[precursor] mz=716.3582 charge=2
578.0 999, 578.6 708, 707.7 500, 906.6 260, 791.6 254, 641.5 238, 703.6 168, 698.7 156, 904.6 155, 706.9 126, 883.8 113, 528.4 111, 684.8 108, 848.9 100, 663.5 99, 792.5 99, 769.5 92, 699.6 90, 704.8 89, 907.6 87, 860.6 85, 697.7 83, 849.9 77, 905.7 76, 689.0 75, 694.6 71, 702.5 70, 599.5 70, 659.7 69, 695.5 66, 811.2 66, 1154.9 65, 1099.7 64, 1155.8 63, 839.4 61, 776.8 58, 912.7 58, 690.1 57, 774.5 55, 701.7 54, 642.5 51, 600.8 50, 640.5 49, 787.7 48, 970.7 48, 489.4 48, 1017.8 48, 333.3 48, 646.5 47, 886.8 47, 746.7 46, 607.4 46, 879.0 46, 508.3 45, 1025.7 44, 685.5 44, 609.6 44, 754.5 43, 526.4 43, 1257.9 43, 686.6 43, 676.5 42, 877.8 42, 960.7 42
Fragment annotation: 333.3 = y3 | 663.5 = y6 | 791.6 = y8 | 904.6 = y9 | 1017.8 = y10 | 609.6 = y12++ | 528.4 = b5 | 641.5 = b6 | 769.5 = b8 | 970.7 = b10 | 1099.7 = b11 | 646.5 = y6-NH3 | 702.5 = y7-H2O | 774.5 = y8-NH3 | 694.6 = b7-H2O | 707.7 = precursor-H2O++ | 642.5 = b6 iso1 | 792.5 = y8 iso1 | 905.7 = y9 iso1
Ranked matches:
1) DVEALLAGNSEGTR, 99%
Elemental formula: C58H98N18O24; Monoisotopic mass: 1430.7001 Da; Mass error: +1.2 ppm; Share of listed intensity explained: 31%; Cleavages seen: 7 of 13; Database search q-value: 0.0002; Neutral mass: 1430.702 Da; Order not shown by the fragments: D1-V2, E3-A4, A7-G8, N9-S10, G12-R14

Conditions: Derived from Selaginella moellendorffii. Experimental condition: run type: fraction series; material: green tissue; extract: native protein extract, size exclusion chromatography; fraction: SEC fraction 04. Protease for the digest: trypsin. Measurements were performed with Orbitrap Fusion Lumos as the instrument. Fragments were measured at unit resolution, so match them within 0.5 m/z.